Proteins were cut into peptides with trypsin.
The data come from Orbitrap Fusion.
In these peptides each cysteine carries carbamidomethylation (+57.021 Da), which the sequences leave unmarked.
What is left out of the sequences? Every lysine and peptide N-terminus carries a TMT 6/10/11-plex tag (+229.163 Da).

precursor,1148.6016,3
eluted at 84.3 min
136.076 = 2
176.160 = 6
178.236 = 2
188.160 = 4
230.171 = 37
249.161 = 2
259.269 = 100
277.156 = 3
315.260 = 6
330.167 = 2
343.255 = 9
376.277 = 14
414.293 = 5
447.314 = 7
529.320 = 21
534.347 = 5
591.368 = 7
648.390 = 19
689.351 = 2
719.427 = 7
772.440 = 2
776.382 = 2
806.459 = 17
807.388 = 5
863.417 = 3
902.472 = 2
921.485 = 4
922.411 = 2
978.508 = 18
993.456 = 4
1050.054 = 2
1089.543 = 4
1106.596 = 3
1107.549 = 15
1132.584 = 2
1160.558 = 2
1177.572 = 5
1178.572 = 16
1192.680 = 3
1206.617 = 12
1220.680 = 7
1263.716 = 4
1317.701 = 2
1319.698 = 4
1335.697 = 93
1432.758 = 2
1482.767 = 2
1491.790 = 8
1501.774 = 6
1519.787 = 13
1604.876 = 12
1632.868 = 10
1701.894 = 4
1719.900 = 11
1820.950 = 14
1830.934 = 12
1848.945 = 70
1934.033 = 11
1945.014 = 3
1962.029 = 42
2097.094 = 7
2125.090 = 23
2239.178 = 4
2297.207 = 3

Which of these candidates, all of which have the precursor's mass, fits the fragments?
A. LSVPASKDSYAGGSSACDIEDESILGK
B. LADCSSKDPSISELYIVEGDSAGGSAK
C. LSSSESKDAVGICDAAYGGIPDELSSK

B, LADCSSKDPSISELYIVEGDSAGGSAK. How many b and y ions match? 3 for A, 28 for B and 2 for C.

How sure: 99%
Fragment assignments:
  1335.697 b8
  1848.945 b13
  1962.029 b14
  230.171 cleaved tag
  2125.090 b15
  529.320 b3
  648.390 y5
  978.508 y9
  806.459 y7
  1107.549 y10
  376.277 y1
  1820.950 a13
  1519.787 b10
  1206.617 y11
  1830.934 b13-H2O
  1604.876 a11
  1719.900 b12
  1934.033 a14
  1632.868 b11
  343.255 b1
  1491.790 a10
  447.314 y2
  591.368 y4
  719.427 y6
  2097.094 a15
  1220.680 b7
  315.260 a1
  1501.774 b10-H2O
  534.347 y3
  414.293 b2
  1319.698 y12
  921.485 y8
  1701.894 b12-H2O
  1089.543 y10-H2O
  1945.014 b14-NH3
  1192.680 a7
  277.156 internal-LY
  863.417 b6
  776.382 b5
  249.161 internal-LY-CO
  689.351 b4
  1482.767 y13
  330.167 internal-ISE
  136.076 imm Y
  1317.701 b8-H2O
  1432.758 b9